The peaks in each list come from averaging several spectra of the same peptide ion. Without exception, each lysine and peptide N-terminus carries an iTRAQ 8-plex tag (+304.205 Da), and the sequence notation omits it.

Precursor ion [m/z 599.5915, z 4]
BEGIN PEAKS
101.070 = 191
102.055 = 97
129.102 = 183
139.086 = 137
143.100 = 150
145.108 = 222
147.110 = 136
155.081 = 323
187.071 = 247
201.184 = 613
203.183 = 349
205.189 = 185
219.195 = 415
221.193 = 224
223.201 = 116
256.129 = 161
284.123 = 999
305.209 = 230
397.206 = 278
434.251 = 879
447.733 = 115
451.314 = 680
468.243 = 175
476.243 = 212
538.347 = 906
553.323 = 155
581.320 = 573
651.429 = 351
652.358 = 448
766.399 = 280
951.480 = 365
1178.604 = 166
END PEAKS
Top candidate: EFANQGVQPGELAVISK
Probability: 0.99
Monoisotopic mass: 2394.3368 Da
Intensity explained: 70%
Organism: Arabidopsis thaliana
Order not fixed by the main ion series: Q5-G6, V7-Q8, P9-V14
Fragment annotation: 101.070 -> imm. Q | 102.055 -> imm. E | 155.081 -> int. PG | 187.071 -> int. GE | 284.123 -> int. PGE | 305.209 -> tag ion | 397.206 -> int. PGEL | 434.251 -> b1 | 451.314 -> y1 | 468.243 -> int. PGELA | 538.347 -> y2 | 553.323 -> a2 | 581.320 -> b2 | 651.429 -> y3 | 652.358 -> b3 | 766.399 -> b4 | 951.480 -> b6 | 1178.604 -> b8

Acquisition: The sample was prepared from Arabidopsis thaliana. For these spectra the fragmentation method was HCD.